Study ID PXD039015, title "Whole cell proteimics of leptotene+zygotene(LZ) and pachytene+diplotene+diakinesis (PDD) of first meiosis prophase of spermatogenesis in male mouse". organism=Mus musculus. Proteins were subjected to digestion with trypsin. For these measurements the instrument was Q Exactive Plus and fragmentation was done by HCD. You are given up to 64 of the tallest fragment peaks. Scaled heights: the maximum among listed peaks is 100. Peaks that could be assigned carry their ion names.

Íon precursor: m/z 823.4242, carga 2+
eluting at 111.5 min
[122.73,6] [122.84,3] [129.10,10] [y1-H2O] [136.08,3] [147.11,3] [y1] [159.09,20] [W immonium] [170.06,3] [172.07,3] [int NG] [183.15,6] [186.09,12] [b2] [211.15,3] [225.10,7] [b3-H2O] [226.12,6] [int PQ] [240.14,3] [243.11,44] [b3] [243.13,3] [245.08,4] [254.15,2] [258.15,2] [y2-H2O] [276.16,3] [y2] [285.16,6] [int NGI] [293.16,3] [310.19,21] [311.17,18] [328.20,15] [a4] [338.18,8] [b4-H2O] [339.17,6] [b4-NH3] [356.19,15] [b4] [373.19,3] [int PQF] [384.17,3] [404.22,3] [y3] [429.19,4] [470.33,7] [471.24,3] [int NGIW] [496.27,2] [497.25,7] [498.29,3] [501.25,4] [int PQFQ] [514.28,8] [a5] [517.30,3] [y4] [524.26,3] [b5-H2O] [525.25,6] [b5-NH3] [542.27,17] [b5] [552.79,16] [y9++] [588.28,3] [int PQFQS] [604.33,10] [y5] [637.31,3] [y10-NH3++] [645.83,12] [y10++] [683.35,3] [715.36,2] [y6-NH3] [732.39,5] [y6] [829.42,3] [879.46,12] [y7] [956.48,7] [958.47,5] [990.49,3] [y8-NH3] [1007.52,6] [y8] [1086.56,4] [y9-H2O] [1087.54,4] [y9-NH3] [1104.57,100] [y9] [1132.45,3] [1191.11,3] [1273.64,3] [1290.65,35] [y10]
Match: ANGIWPQFQSLQEK
How sure: 0.99
Not ruled out: none
Calculated monoisotopic mass: 1644.8260 Da; Mass error: +4.8 ppm; Backbone bonds with an ion: 12 of 13; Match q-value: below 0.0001; Precursor neutral mass: 1644.834 Da